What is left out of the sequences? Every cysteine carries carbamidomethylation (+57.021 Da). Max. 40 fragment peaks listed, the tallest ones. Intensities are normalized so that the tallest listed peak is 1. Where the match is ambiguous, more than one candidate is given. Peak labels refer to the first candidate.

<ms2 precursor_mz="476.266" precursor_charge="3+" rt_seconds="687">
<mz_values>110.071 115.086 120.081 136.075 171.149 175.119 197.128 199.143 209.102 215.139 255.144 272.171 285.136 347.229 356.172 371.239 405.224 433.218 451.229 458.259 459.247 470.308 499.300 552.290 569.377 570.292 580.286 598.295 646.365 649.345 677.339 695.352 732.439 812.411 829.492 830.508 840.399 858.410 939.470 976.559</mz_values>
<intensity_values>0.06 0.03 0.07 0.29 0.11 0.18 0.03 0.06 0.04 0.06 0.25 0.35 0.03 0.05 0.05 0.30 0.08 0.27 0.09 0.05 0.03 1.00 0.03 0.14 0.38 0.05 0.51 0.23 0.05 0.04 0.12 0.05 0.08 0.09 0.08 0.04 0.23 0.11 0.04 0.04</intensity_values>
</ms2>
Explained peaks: 470.308: y4, 580.286: b5-H2O, 569.377: y5, 272.171: y2, 371.239: y3, 136.075: immonium Y, 433.218: b4-H2O, 255.144: y2-NH3, 840.399: b7-H2O, 598.295: b5, 175.119: y1, 677.339: b6-H2O, 858.410: b7, 171.149: internal VV-CO, 451.229: b4, 829.492: y7, 732.439: y6, 120.081: immonium F, 110.071: immonium H, 215.139: a2, 199.143: internal VV, 695.352: b6, 356.172: internal AHF, 976.559: y8, 209.102: internal AH, 939.470: b8-H2O, 285.136: internal HF, 197.128: internal VP
Proposed peptide: ELAHFPYVVVPR (high, 99%)
Modifications: none; Explained intensity: 88%; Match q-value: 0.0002

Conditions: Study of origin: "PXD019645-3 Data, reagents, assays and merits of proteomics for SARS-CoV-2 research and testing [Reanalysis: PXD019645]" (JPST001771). Conditions of this sample: material: cells. Peptides were generated by digestion with trypsin. For these measurements the instrument was Orbitrap Fusion Lumos.